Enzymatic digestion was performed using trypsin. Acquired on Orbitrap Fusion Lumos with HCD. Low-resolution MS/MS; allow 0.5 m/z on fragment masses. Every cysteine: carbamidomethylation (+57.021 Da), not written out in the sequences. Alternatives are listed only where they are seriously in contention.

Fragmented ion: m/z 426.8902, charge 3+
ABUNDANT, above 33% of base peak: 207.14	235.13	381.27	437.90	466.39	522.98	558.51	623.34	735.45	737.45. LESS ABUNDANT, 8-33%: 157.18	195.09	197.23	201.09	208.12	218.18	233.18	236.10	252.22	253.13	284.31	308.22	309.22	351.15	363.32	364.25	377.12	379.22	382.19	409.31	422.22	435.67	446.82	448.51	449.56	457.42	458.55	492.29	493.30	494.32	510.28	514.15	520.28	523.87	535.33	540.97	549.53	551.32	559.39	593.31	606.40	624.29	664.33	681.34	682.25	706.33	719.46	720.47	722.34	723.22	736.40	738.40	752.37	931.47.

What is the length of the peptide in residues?
The peptide has 11 residues.

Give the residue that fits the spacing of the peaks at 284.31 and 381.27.
Difference 96.96, in line with proline (P) (residue mass 97.05).

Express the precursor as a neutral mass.
It is 1277.649 Da, since (m/z − 1.00728) × 3 gives that value.

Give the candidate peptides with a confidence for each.
YALGHNLEPHK 99%

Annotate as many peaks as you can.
[(207.14, "a2"), (235.13, "b2"), (284.31, "y2"), (381.27, "y3"), (382.19, "y3 isotope"), (437.90, "y7++"), (466.39, "y8++"), (492.29, "y4-H2O"), (493.30, "y4-NH3"), (510.28, "y4"), (522.98, "y9++"), (558.51, "y10++"), (606.40, "y5-NH3"), (623.34, "y5"), (624.29, "y5 isotope"), (737.45, "y6"), (738.40, "y6 isotope"), (931.47, "y8")]

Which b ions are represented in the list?
b2.

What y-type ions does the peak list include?
y2, y3, y4, y5, y6, y7, y8, y9 and y10.

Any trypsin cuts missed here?
It has none.

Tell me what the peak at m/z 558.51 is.
Identity of m/z 558.51: y10++ - the last 10 residues (ALGHNLEPHK), charge 2+.